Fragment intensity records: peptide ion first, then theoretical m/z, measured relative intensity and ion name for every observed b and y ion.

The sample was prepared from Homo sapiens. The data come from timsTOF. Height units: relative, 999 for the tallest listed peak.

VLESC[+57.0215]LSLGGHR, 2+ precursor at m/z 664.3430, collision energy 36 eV
BEGIN PEAKS
Mz 213.160 Int 999 = b2
Mz 312.178 Int 472 = y2
Mz 342.202 Int 462 = b3
Mz 369.199 Int 393 = y3
Mz 426.221 Int 591 = y4
Mz 539.305 Int 482 = y5
Mz 589.265 Int 343 = b5
Mz 626.337 Int 974 = y6
Mz 702.349 Int 452 = b6
Mz 739.421 Int 691 = y7
Mz 789.381 Int 308 = b7
Mz 899.452 Int 532 = y8
Mz 959.487 Int 194 = b9
Mz 986.484 Int 159 = y9
Mz 1115.526 Int 204 = y10
Mz 1228.610 Int 184 = y11
END PEAKS

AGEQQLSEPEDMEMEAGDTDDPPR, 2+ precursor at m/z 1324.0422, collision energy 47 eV
BEGIN PEAKS
Mz 369.224 Int 999 = y3
Mz 386.167 Int 486 = b4
Mz 627.310 Int 579 = b6
Mz 700.326 Int 430 = y6
Mz 714.342 Int 765 = b7
Mz 843.384 Int 728 = b8
END PEAKS

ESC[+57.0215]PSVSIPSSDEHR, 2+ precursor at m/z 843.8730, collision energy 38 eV
BEGIN PEAKS
Mz 377.113 Int 295 = b3
Mz 441.220 Int 732 = y3
Mz 556.247 Int 260 = y4
Mz 561.197 Int 577 = b5
Mz 643.279 Int 661 = y5
Mz 660.266 Int 999 = b6
Mz 747.298 Int 408 = b7
Mz 827.364 Int 443 = y7
Mz 860.382 Int 443 = b8
Mz 940.448 Int 380 = y8
Mz 1027.480 Int 514 = y9
Mz 1126.549 Int 324 = y10
Mz 1310.634 Int 992 = y12
END PEAKS

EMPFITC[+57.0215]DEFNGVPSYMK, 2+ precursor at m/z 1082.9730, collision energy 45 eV
BEGIN PEAKS
Mz 278.153 Int 180 = y2
Mz 358.143 Int 151 = b3
Mz 441.217 Int 354 = y3
Mz 505.212 Int 148 = b4
Mz 528.249 Int 102 = y4
Mz 618.296 Int 296 = b5
Mz 625.301 Int 999 = y5
Mz 719.343 Int 302 = b6
Mz 724.370 Int 84 = y6
Mz 781.391 Int 107 = y7
Mz 895.434 Int 131 = y8
Mz 994.401 Int 145 = b8
Mz 1042.503 Int 221 = y9
Mz 1171.545 Int 142 = y10
Mz 1270.512 Int 174 = b10
Mz 1286.572 Int 90 = y11
Mz 1384.555 Int 107 = b11
Mz 1446.603 Int 224 = y12
Mz 1540.645 Int 218 = b13
Mz 1547.651 Int 107 = y13
Mz 1660.734 Int 134 = y14
END PEAKS

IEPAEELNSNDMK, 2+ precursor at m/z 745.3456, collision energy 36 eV
BEGIN PEAKS
Mz 243.134 Int 999 = b2
Mz 278.153 Int 582 = y2
Mz 540.266 Int 521 = b5
Mz 594.255 Int 565 = y5
Mz 708.298 Int 591 = y6
Mz 821.382 Int 417 = y7
Mz 1079.467 Int 252 = y9
Mz 1247.557 Int 374 = y11
END PEAKS

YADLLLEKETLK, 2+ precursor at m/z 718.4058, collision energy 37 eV
BEGIN PEAKS
Mz 350.135 Int 912 = b3
Mz 463.219 Int 836 = b4
Mz 576.303 Int 543 = b5
Mz 618.382 Int 228 = y5
Mz 747.425 Int 543 = y6
Mz 860.509 Int 293 = y7
Mz 973.593 Int 999 = y8
Mz 1075.567 Int 391 = b9
Mz 1086.677 Int 739 = y9
Mz 1176.615 Int 782 = b10
END PEAKS

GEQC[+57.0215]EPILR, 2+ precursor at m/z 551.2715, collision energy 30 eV
BEGIN PEAKS
Mz 187.071 Int 168 = b2
Mz 288.203 Int 144 = y2
Mz 315.130 Int 150 = b3
Mz 401.287 Int 123 = y3
Mz 475.161 Int 112 = b4
Mz 498.340 Int 999 = y4
Mz 604.203 Int 75 = b5
Mz 627.382 Int 551 = y5
Mz 701.256 Int 129 = b6
Mz 787.413 Int 820 = y6
Mz 814.340 Int 108 = b7
Mz 915.472 Int 174 = y7
END PEAKS

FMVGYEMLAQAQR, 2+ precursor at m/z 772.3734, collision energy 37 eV
BEGIN PEAKS
Mz 279.116 Int 430 = b2
Mz 303.178 Int 380 = y2
Mz 374.215 Int 580 = y3
Mz 378.185 Int 486 = b3
Mz 435.206 Int 737 = b4
Mz 502.273 Int 659 = y4
Mz 573.310 Int 999 = y5
Mz 598.269 Int 407 = b5
Mz 686.394 Int 681 = y6
Mz 727.312 Int 458 = b6
Mz 817.435 Int 748 = y7
Mz 858.352 Int 279 = b7
Mz 946.477 Int 664 = y8
Mz 1042.474 Int 430 = b9
Mz 1109.541 Int 619 = y9
Mz 1166.562 Int 664 = y10
Mz 1170.532 Int 195 = b10
Mz 1241.569 Int 268 = b11
Mz 1265.631 Int 346 = y11
END PEAKS

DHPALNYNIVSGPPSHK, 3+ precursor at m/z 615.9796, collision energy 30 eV
BEGIN PEAKS
Mz 463.212 Int 614 = b8^2+
Mz 519.754 Int 720 = b9^2+
Mz 622.331 Int 577 = y6
Mz 648.310 Int 242 = b6
Mz 656.836 Int 739 = y12^2+
Mz 709.363 Int 484 = y7
Mz 738.367 Int 999 = b14^2+
Mz 808.431 Int 422 = y8
Mz 811.373 Int 242 = b7
Mz 921.515 Int 410 = y9
Mz 925.416 Int 372 = b8
Mz 1038.500 Int 465 = b9
END PEAKS